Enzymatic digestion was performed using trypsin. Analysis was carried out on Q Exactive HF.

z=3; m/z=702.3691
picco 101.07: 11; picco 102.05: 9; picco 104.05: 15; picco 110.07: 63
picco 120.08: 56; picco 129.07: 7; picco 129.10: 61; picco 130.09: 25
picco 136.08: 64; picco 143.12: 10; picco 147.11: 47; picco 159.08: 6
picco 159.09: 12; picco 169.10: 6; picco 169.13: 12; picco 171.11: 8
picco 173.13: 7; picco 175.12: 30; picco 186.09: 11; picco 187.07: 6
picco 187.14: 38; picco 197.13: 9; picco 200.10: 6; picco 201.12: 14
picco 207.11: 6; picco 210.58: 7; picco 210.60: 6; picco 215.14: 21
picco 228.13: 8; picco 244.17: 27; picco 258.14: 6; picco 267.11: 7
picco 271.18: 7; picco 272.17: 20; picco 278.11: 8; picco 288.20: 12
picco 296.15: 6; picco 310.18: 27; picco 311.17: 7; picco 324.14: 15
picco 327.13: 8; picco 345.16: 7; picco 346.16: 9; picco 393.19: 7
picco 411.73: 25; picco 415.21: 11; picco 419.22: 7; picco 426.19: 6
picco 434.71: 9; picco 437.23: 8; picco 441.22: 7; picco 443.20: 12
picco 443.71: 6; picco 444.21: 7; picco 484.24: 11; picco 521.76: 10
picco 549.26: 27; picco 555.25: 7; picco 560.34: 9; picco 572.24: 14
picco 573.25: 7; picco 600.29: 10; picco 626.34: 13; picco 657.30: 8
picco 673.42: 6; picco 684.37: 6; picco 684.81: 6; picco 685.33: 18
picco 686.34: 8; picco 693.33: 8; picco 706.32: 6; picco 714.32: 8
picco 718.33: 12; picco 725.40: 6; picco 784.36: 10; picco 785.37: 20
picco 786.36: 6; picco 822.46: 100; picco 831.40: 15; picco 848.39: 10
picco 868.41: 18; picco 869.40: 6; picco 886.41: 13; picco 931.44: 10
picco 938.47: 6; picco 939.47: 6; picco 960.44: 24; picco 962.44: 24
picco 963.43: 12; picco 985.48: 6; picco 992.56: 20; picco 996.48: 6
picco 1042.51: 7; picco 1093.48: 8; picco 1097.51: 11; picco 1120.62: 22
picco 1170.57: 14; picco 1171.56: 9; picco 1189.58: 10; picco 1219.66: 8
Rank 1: HWLYNATVGAGLPVNHTVR, probability 90%
Modified residues: none | Calculated monoisotopic mass: 2104.0966 Da | Precursor error: -5.3 ppm | Intensity explained: 39% | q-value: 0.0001 | Stretches of unproven order: H1-W2, N15-V18
Marked peaks: y7 at 822.46; immonium Y at 136.08; immonium H at 110.07; y1 at 175.12; y7++ at 411.73; y11 at 1120.62; b6 at 785.37; y9 at 992.56; b7-H2O at 868.41; b2 at 324.14; b11 at 1170.57; b7 at 886.41; y5 at 626.34; immonium W at 159.09; int GAG at 186.09; b8-H2O++ at 484.24; b4 at 600.29; b9++ at 521.76; b7-H2O++ at 434.71; b5 at 714.32; b3 at 437.23; int VGA at 228.13; b9 at 1042.51; b6++ at 393.19; b3-H2O at 419.22; a2 at 296.15; int TVG at 258.14; y6 at 725.40; b7-NH3 at 869.40; b8 at 985.48; b7++ at 443.71
Further peaks fit a co-eluting peptide: ASFHELYNMYK (2+, m/z 701.83): y1 at 147.11; b2 at 159.08; y2 at 310.18; y3 at 441.22; b4 at 443.20; b6 at 685.33; y6 at 831.40; b7 at 848.39; y7 at 960.44; b9 at 1093.48; y8 at 1097.51